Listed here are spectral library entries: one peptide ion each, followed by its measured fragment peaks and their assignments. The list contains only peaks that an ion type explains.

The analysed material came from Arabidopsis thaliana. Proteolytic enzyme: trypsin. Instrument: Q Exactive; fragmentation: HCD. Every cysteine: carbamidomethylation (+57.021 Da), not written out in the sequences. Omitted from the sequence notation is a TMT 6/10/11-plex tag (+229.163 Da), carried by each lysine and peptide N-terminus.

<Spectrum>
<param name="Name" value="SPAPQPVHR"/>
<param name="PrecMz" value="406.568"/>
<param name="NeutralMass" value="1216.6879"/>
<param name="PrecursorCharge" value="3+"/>
<mz_values>733.411 716.379 710.401 682.416 636.360 619.328 508.296 491.271 485.290 457.295 414.254 411.243 394.220 334.188 317.201 312.177 295.149 289.207 254.653 230.169 226.117 198.124 175.118 158.092 112.087 110.071</mz_values>
<intensity_values>38 24 28 22 25 100 644 66 999 273 31 61 19 32 299 86 84 33 40 146 125 41 348 54 35 396</intensity_values>
<ion>"y6" "y6-NH3" "b5" "a5" "y5" "y5-NH3" "y4" "y4-NH3" "b3" "a3" "b2" "y3" "y3-NH3" "PVH internal" "b1" "y2" "y2-NH3" "a1" "y4^2+" "tag ion" "PQ internal" "PQ-CO internal" "y1" "y1-NH3" "immonium R-NH3" "immonium H"</ion>
</Spectrum>
Estimated confidence: 99%

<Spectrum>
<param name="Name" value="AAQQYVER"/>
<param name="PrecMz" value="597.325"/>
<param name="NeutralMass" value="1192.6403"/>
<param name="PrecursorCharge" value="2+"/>
<mz_values>893.446 890.489 862.495 822.405 805.385 791.420 774.395 764.437 763.423 694.351 628.359 600.364 588.811 566.291 500.301 491.223 472.309 420.184 403.224 372.242 344.249 328.159 304.160 301.206 287.133 273.212 230.169 229.117 200.105 175.118 158.092 136.075 112.086</mz_values>
<intensity_values>219 190 48 95 38 491 39 32 136 83 744 95 75 64 368 41 38 29 48 211 56 62 80 228 130 176 439 40 35 999 125 465 126</intensity_values>
<ion>"y7" "b6" "a6" "y6" "y6-NH3" "b5" "b5-NH3" "a5 isotope" "a5" "y5" "b4" "a4" "parent-NH3^2+" "y4" "b3" "AQQY internal" "a3" "QQY internal" "y3" "b2" "a2" "AQQ internal" "y2" "b1" "y2-NH3" "a1" "tag ion" "VE internal" "AQ internal" "y1" "y1-NH3" "immonium Y" "immonium R-NH3"</ion>
</Spectrum>
Estimated confidence: 99%

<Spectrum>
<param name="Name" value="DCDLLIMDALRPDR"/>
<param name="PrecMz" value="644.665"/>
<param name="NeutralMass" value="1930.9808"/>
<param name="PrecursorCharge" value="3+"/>
<mz_values>1070.532 1069.546 959.498 957.454 956.449 846.419 825.411 733.336 710.396 656.867 620.253 387.197 370.169 364.213 345.193 230.169 175.118 133.042 112.086</mz_values>
<intensity_values>134 107 138 175 172 498 149 743 226 105 935 281 108 605 182 997 999 123 191</intensity_values>
<ion>"y9-NH3 isotope" "y9-NH3" "b6" "y8-NH3 isotope" "y8-NH3" "b5" "y7-NH3" "b4" "y6-NH3" "y11^2+" "b3" "y3" "y3-NH3" "y6^2+" "b1" "tag ion" "y1" "immonium C(cam)" "immonium R-NH3"</ion>
</Spectrum>
Estimated confidence: 99%

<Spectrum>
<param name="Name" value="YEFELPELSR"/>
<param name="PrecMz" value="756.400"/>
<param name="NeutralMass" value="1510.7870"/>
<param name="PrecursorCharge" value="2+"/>
<mz_values>1137.556 1120.552 1119.566 1109.557 991.512 990.525 911.465 883.463 798.383 770.385 747.387 715.403 714.409 669.335 601.324 584.299 522.275 494.273 393.230 375.233 365.237 340.185 262.150 245.122 230.169 227.101 199.107 175.118 158.091 136.075 120.080 112.086</mz_values>
<intensity_values>167 106 162 66 104 218 518 72 757 113 89 77 295 153 195 160 343 100 198 255 369 149 75 94 999 213 76 407 118 188 150 89</intensity_values>
<ion>"b7" "y9 isotope" "y9" "a7" "y8 isotope" "y8" "b5" "a5" "b4" "a4" "parent-H2O^2+" "y6 isotope" "y6" "b3" "y5" "y5-NH3" "b2" "a2" "b1" "y3" "a1" "ELP internal" "y2" "y2-NH3" "tag ion" "PE internal" "PE-CO internal" "y1" "y1-NH3" "immonium Y" "immonium F" "immonium R-NH3"</ion>
</Spectrum>
Estimated confidence: 99%

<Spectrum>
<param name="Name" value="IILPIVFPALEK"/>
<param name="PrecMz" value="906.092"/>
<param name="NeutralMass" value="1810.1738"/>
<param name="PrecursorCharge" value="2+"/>
<mz_values>1355.859 1242.753 1032.630 1025.698 934.564 933.549 878.633 786.489 779.560 666.475 618.405 570.431 569.419 541.425 505.317 456.337 428.343 376.275 343.253 324.227 315.258 310.211 230.169 211.143</mz_values>
<intensity_values>112 398 188 88 119 269 177 791 161 50 95 138 721 95 162 999 139 253 840 74 373 114 759 120</intensity_values>
<ion>"y10" "y9" "y7" "b7" "y6 isotope" "y6" "b6" "y5" "b5" "b4" "y3" "b3 isotope" "b3" "a3" "y2" "b2" "a2" "y1" "b1" "ILP internal" "a1" "PIV internal" "tag ion" "LP internal"</ion>
</Spectrum>
Estimated confidence: 99%

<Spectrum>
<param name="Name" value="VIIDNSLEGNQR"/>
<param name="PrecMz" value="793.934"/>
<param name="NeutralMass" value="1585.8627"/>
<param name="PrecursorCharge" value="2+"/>
<mz_values>1258.640 1145.557 1113.620 1032.466 917.445 871.494 853.497 803.398 785.425 784.474 670.426 555.403 474.240 442.320 414.323 329.237 301.241 230.169 175.117 158.092 112.086</mz_values>
<intensity_values>215 153 61 144 323 75 45 49 47 67 174 79 130 142 53 330 214 999 233 60 68</intensity_values>
<ion>"y11" "y10" "b8" "y9" "y8" "b6" "b6-H2O" "y7" "parent-NH3^2+" "b5" "b4" "b3" "y4" "b2" "a2" "b1" "a1" "tag ion" "y1" "y1-NH3" "immonium R-NH3"</ion>
</Spectrum>
Estimated confidence: 99%